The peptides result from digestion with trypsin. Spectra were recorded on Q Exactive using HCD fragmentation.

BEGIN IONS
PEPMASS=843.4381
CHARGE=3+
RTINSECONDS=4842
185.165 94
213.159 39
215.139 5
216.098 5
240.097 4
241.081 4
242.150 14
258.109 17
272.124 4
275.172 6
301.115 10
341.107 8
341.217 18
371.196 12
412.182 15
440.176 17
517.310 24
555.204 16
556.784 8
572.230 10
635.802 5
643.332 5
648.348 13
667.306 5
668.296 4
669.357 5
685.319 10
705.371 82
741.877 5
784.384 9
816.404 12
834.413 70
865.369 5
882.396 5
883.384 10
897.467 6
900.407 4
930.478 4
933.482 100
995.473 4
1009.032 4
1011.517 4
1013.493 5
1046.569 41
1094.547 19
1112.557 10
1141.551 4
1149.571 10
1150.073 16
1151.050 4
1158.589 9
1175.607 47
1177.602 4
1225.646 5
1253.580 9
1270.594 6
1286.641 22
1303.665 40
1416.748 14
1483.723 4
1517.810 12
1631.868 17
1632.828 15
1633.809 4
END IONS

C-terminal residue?
Lysine, K.

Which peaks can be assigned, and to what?
275.172 [y2], 517.310 [y3], 648.348 [y4], 705.371 [y5], 834.413 [y6], 933.482 [y7], 1046.569 [y8], 1175.607 [y9], 1303.665 [y10], 1416.748 [y11], 1517.810 [y12], 930.478 [y15++], 1094.547 [y19++], 1158.589 [y20++], 213.159 [b2], 341.217 [b3], 669.357 [b7], 784.384 [b8], 897.467 [b9], 1011.517 [b10], 1112.557 [b11], 1225.646 [b12], 816.404 [y6-H2O], 1286.641 [y10-NH3], 643.332 [y10-H2O++], 1149.571 [y20-H2O++], 1150.073 [y20-NH3++], 185.165 [a2], 215.139 [internal TL], 216.098 [internal NT], 240.097 [internal QE-H2O], 242.150 [internal IQ], 258.109 [internal QE], 272.124 [internal DGV], 301.115 [internal QGD]

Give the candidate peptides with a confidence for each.
VIQGDGVDINTLQEIVEGMK(gg)QK
Confidence: firm, 99%

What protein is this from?
Nicotinamide phosphoribosyltransferase (Nampt, Q99KQ4), residues 350 to 371.

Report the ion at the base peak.
The ion y7 accounts for m/z 933.482: the last 7 residues (VEGMKQK), charge 1+.

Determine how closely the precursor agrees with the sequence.
The computed m/z is 843.4390; the error is therefore -1.1 ppm.